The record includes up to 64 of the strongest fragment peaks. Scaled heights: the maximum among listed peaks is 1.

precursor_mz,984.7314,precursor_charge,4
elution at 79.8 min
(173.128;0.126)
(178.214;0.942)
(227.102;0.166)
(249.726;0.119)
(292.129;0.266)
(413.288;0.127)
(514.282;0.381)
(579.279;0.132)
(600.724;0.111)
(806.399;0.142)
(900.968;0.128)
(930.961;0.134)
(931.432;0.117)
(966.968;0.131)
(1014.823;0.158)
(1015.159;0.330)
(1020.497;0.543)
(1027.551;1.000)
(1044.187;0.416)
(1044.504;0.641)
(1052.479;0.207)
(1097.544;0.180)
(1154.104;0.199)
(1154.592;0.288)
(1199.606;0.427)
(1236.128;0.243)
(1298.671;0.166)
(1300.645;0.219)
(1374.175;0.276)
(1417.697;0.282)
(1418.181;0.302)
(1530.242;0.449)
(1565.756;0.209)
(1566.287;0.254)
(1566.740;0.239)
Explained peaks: y9 = 1027.551, y9(2+) = 514.282, y11 +GD = 1199.606, y12 +V = 1298.671, y20(2+) = 1097.544, y21(2+) +I = 1154.104, y27(2+) = 1530.242, y27(3+) = 1020.497, y28(2+) +A = 1565.756, y28(3+) = 1044.187, b5 = 579.279, b8 +AGV = 806.399, a2 = 173.128, PE internal = 227.102, YQ internal = 292.129
Peptide call: SLYQSAGVAPESFEYIEAHGTGTK(gg)VGDPQELNGITR, 0.60

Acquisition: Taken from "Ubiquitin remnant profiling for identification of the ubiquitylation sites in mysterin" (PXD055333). The sample under study is from Homo sapiens. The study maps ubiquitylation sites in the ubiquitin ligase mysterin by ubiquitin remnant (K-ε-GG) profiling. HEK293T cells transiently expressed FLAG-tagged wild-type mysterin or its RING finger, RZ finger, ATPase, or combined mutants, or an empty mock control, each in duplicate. Recorded for this sample: strain: HEK293T; material: cells; genotype: mysterin RING finger and RZ finger mutant (H4014N/H4509A) overexpression; extract: K-ε-GG ubiquitin remnant peptide enrichment. Protease used: trypsin. Measured on Orbitrap Fusion Lumos (HCD).